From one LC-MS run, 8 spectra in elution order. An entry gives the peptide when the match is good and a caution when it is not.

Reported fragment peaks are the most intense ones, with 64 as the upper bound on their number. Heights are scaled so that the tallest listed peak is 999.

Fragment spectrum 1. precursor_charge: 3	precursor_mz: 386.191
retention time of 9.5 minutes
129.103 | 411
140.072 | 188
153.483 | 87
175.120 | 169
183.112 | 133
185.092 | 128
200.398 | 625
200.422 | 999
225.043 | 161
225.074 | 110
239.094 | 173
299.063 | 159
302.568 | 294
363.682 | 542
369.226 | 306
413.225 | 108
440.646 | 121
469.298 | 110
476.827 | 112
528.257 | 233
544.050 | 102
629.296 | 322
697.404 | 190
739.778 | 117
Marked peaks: y1 +R at 175.12, y3 +HT at 413.23, y5 +TD at 629.30, y6(2+) +P at 363.68, b5 at 528.26
Candidate sequences: {"ETLSPTDHTR": "leaning"}

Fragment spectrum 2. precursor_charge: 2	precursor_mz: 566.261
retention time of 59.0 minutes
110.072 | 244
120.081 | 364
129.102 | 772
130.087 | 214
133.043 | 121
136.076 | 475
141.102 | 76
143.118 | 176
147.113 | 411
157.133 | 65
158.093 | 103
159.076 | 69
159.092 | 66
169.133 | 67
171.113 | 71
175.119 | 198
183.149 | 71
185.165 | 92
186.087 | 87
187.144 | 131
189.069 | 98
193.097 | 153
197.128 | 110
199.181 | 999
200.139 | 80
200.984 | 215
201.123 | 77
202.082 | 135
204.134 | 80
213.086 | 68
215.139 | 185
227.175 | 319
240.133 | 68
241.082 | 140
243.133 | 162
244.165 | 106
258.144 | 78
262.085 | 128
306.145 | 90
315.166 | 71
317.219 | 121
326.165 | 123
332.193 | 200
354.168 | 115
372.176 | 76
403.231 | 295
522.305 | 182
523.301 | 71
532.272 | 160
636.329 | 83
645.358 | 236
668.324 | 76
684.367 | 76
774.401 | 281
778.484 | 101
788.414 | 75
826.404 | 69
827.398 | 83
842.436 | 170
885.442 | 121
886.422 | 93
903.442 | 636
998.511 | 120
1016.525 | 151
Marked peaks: y1 +K at 147.11, y3 +GL at 317.22, y6 +GYF at 684.37, y8 +GT at 842.44, y1-18 at 129.10, y1-17 at 130.09, a1 at 133.04, a2 at 262.09, imm F at 120.08, imm Y at 136.08
Candidate sequences: {"C[Carbamidomethyl]EGTGYFGLK": "leaning"}
Probable co-eluting peptide: LLEELEAGQK (2+), giving b2 at 227.18, y3 at 332.19, y4 at 403.23, y5 at 532.27, y6 at 645.36, y7 at 774.40, y8 at 903.44, y9 at 1016.53

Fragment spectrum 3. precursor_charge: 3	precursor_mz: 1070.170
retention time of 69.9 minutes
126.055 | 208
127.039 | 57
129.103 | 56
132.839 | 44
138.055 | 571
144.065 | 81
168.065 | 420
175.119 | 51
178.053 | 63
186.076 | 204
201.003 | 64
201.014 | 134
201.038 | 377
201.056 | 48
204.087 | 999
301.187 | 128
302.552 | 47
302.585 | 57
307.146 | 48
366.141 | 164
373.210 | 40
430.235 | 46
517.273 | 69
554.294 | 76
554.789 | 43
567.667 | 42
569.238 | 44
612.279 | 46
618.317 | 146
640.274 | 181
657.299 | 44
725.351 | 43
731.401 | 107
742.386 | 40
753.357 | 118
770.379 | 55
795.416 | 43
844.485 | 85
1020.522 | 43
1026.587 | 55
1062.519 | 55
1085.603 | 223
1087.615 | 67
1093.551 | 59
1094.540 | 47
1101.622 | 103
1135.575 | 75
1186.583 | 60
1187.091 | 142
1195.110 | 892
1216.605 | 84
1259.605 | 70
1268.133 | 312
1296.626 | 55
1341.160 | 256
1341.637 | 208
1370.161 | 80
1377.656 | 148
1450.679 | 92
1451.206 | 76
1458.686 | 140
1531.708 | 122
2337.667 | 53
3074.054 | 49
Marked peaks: nothing assigned
Candidate sequences: unidentified

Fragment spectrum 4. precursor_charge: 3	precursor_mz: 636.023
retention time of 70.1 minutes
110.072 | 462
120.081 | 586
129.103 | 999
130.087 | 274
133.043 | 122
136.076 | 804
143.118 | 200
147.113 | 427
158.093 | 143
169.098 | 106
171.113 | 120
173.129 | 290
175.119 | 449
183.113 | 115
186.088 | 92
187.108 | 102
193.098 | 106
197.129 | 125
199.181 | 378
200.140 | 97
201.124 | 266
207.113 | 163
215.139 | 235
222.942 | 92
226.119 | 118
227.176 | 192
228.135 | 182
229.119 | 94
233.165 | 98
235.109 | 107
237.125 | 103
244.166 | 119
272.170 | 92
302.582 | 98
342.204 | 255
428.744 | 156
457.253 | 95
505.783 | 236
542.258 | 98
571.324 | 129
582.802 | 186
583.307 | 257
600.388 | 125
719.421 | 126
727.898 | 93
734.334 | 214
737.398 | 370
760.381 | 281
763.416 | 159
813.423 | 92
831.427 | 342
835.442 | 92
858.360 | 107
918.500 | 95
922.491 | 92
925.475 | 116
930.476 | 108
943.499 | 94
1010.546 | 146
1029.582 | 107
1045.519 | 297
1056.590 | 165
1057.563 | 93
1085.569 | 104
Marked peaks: y1 +K at 147.11, y6 at 737.40, b2 +YA at 235.11, b8(2+) at 428.74, b9 +S at 943.50, b10 +L at 1056.59, y1-18 at 129.10, y1-17 at 130.09, a2 at 207.11, imm H at 110.07, imm Y at 136.08
Candidate sequences: {"YAARPPSLSLIPQHVEK": "leaning"}

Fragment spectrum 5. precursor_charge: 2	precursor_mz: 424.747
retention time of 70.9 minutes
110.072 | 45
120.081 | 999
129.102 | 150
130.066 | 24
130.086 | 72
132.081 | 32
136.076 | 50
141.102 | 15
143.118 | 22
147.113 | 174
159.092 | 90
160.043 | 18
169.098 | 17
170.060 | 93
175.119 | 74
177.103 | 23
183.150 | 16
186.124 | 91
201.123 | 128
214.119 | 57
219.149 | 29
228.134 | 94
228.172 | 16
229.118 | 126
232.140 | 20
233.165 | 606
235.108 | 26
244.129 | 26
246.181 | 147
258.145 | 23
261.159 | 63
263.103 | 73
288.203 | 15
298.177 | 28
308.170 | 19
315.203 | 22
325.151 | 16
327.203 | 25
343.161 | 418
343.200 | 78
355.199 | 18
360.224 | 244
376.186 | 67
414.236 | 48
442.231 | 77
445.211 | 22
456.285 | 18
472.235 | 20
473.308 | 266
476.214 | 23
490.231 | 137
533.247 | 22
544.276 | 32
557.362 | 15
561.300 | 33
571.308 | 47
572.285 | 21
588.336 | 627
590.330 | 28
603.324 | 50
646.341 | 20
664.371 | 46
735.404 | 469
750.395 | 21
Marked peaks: y1 +K at 147.11, y2 +V at 246.18, y3 +N at 360.22, y4 +I at 473.31, y5 +D at 588.34, y6 +F at 735.40, b2 +LF at 261.16, b3 +D at 376.19, y1-18 at 129.10, y1-17 at 130.09, y2-18 at 228.17, y3-17 at 343.20, y4-17 at 456.29, y5-17 at 571.31, a2 at 233.17, internal NV-28 at 186.12, internal DI-28 at 201.12, internal NV at 214.12, internal IN at 228.13, internal DI at 229.12, internal FD-28 at 235.11, internal FD at 263.10, internal INV at 327.20, internal DIN at 343.16, internal DINV at 442.23, internal FDIN at 490.23, imm F at 120.08
Candidate sequences: {"LFDINVK": "confident"}
Elemental formula: C40H65N9O11

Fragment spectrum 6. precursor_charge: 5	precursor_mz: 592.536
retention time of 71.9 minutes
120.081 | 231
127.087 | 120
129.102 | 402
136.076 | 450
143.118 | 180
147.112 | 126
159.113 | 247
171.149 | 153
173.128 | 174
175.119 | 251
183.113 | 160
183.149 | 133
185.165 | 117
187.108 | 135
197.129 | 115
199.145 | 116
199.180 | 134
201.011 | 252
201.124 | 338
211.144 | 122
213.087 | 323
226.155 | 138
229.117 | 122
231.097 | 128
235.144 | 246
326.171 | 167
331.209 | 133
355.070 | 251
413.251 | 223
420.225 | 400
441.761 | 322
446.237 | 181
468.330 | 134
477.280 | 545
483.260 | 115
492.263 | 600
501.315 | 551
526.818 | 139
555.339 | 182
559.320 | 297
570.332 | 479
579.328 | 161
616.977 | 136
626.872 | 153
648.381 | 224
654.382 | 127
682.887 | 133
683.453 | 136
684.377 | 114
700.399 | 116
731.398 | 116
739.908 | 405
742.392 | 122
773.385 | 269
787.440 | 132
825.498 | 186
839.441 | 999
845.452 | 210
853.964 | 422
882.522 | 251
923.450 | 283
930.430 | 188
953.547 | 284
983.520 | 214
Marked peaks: nothing assigned
Candidate sequences: not identified

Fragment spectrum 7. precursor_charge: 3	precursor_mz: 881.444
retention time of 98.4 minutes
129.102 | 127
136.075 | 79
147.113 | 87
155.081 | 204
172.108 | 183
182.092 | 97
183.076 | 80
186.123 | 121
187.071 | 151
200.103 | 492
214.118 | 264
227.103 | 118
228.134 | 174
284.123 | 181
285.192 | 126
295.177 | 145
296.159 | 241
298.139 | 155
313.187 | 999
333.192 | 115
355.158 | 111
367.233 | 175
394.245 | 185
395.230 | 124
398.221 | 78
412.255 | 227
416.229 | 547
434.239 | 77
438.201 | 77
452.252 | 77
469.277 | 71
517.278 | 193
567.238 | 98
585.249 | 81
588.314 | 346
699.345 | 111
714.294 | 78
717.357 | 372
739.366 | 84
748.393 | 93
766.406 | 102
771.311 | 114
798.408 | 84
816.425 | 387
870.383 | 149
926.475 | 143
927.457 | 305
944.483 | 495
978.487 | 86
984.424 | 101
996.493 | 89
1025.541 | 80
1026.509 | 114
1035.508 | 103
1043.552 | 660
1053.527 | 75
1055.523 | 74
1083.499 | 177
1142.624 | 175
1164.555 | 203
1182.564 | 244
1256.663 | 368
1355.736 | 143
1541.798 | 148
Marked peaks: nothing assigned
Candidate sequences: unassigned

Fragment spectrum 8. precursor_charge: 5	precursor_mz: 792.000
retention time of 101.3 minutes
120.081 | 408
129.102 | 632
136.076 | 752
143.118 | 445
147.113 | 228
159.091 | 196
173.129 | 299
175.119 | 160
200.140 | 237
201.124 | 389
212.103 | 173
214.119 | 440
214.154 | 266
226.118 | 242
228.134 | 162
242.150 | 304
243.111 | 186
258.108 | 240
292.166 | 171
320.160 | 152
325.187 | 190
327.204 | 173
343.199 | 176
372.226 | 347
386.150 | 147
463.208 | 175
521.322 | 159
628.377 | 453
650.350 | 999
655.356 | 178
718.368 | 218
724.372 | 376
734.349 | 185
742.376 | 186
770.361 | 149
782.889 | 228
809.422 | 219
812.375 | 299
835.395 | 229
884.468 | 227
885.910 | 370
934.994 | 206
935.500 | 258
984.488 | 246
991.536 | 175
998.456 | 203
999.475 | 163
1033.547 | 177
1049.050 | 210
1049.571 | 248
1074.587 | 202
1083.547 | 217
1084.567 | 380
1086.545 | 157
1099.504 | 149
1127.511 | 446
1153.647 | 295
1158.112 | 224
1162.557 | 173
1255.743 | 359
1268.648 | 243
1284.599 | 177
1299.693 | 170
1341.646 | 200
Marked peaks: nothing assigned
Candidate sequences: no confident match

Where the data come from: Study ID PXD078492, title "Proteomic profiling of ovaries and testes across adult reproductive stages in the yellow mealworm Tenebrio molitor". Sample: Tenebrio molitor. The study profiles the proteomes of adult yellow mealworm gonads to follow reproductive ageing. Ovaries and testes were taken from one eclosion cohort at 1, 20 and 50 days after eclosion: newly emerged adults, peak oviposition and post-peak. Conditions of this sample: material: ovary; time: 1 days post-eclosion. Proteins were proteolysed with trypsin. Acquisition: HCD on Q Exactive HF.